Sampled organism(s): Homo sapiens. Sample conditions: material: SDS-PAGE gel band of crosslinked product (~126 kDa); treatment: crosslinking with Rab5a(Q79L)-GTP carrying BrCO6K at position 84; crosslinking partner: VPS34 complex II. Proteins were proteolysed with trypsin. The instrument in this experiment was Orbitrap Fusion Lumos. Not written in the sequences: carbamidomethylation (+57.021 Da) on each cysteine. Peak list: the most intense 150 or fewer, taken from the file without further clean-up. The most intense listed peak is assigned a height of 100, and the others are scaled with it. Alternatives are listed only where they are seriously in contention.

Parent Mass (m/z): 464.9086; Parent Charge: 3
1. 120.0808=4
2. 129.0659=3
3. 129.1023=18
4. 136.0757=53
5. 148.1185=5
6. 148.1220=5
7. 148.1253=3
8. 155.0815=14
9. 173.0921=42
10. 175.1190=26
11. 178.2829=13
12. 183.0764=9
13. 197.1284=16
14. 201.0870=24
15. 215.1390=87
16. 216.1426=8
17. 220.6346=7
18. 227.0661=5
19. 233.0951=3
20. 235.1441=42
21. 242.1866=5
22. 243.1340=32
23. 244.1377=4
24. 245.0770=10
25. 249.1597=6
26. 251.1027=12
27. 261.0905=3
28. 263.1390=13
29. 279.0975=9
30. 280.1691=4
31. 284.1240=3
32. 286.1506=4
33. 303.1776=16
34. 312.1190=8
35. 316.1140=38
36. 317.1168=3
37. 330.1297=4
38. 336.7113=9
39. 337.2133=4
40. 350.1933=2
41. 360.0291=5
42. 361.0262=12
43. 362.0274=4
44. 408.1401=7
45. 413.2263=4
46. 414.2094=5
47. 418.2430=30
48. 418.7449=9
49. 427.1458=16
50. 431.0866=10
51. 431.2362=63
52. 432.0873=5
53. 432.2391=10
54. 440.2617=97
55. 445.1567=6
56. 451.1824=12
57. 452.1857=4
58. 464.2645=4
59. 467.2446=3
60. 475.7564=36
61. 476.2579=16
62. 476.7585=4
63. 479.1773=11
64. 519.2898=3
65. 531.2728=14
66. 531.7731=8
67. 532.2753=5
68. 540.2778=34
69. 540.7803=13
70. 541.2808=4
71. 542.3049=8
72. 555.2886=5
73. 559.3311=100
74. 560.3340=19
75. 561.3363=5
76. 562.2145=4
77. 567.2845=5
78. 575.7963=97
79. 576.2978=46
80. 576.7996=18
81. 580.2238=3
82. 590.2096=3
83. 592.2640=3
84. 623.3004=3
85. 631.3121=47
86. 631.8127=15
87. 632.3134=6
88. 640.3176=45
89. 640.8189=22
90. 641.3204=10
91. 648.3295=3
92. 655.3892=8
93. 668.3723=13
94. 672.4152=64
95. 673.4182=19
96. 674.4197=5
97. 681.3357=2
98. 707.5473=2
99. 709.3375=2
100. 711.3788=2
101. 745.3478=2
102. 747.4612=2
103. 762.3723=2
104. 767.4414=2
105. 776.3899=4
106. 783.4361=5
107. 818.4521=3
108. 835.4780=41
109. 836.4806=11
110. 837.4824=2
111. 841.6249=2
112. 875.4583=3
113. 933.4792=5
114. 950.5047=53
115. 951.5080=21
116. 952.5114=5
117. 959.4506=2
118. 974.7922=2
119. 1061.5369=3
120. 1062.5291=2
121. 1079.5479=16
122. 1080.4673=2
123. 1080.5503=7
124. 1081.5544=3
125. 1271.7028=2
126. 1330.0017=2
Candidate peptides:
* LEAEDYLKQQR 0.99
Modifications: none
Elemental formula: C60H97N17O21
Mass error: -0.4 ppm
Matched intensity: 77%
Taxon: Homo sapiens
Measured neutral mass: 1391.704 Da
Order not fixed by the main ion series: none
Peak annotations:
175.1190  y1
303.1776  y2
431.2362  y3
559.3311  y4
280.1691  y4 2+
672.4152  y5
336.7113  y5 2+
835.4780  y6
418.2430  y6 2+
950.5047  y7
475.7564  y7 2+
1079.5479  y8
540.2778  y8 2+
575.7963  y9 2+
640.3176  y10 2+
243.1340  b2
286.1506  y2-NH3
413.2263  y3-H2O
414.2094  y3-NH3
542.3049  y4-NH3
655.3892  y5-NH3
818.4521  y6-NH3
933.4792  y7-NH3
467.2446  y7-NH3 2+
1061.5369  y8-H2O
531.2728  y8-H2O 2+
567.2845  y9-NH3 2+
631.3121  y10-H2O 2+
215.1390  a2
173.0921  int EA-CO
183.0764  int EA-H2O
201.0870  int EA
227.0661  int ED-H2O
242.1866  int LK
245.0770  int ED
251.1027  int DY-CO
279.0975  int DY
312.1190  int EAE-H2O
316.1140  int AED
330.1297  int EAE
408.1401  int EDY
445.1567  int EAED
479.1773  int AEDY
136.0757  immonium Y
216.1426  a2 M+1
244.1377  b2 M+1
317.1168  int AED M+1
337.2133  y5 2+ M+1
418.7449  y6 2+ M+1
432.2391  y3 M+1
476.2579  y7 2+ M+1
476.7585  y7 2+ M+2
531.7731  y8-H2O 2+ M+1
532.2753  y8-H2O 2+ M+2
540.7803  y8 2+ M+1
541.2808  y8 2+ M+2
560.3340  y4 M+1
561.3363  y4 M+2
576.2978  y9 2+ M+1
576.7996  y9 2+ M+2
631.8127  y10-H2O 2+ M+1
632.3134  y10-H2O 2+ M+2
640.8189  y10 2+ M+1
641.3204  y10 2+ M+2
673.4182  y5 M+1
674.4197  y5 M+2
836.4806  y6 M+1
837.4824  y6 M+2
951.5080  y7 M+1
952.5114  y7 M+2
1080.5503  y8 M+1
1081.5544  y8 M+2